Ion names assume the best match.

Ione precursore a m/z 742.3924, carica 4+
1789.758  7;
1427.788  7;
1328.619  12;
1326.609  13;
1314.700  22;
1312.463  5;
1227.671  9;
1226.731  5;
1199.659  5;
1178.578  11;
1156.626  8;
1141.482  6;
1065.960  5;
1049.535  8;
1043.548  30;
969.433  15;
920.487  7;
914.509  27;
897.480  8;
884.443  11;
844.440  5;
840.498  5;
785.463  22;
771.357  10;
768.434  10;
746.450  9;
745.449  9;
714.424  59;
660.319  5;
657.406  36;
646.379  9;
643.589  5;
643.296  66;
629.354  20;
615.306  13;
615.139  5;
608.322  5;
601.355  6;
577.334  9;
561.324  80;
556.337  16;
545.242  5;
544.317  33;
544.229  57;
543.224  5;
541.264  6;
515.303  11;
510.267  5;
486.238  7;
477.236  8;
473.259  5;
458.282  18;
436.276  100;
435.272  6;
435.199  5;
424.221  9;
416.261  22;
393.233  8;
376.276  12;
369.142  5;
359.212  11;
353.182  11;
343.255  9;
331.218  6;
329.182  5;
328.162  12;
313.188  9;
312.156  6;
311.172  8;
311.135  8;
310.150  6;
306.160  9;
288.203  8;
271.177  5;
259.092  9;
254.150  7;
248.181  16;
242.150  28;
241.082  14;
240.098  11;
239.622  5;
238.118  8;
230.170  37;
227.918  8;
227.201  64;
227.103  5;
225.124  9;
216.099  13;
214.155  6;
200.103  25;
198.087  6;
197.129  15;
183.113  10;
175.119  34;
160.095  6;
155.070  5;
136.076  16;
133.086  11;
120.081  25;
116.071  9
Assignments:
175.119	y1+
288.203	y2+
416.261	y3+
544.317	y4+
657.406	y5+
785.463	y6+
914.509	y7+
1043.548	y8+
1156.626	y9+
1227.671	y10+
1314.700	y11+
1427.788	y12+
393.233	b1+
544.229	b2+
643.296	b3+
771.357	b4+
884.443	b5+
271.177	y2-NH3+
768.434	y6-NH3+
897.480	y7-NH3+
615.306	a3+
311.172	internal-QLS-H2O
313.188	internal-IQA
328.162	internal-QAQ
329.182	internal-QLS
136.076	imm Y
230.170	whole tag
Ranked matches:
#1 (tmt)-YC(triox)VQLSQIQAQISALEEQLQQIR (0.90)
PTMs: a TMT 6/10/11-plex tag on the N-terminus and trioxidation on C2
Calculated monoisotopic mass: 2965.5382 Da
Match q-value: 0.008
Species: Homo sapiens
Order not shown by the fragments: S6-Q11

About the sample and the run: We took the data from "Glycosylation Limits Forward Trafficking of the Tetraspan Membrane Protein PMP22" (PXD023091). In terms of species, the sample is from Homo sapiens. Cleaved with trypsin. MS2 fragmentation method: HCD.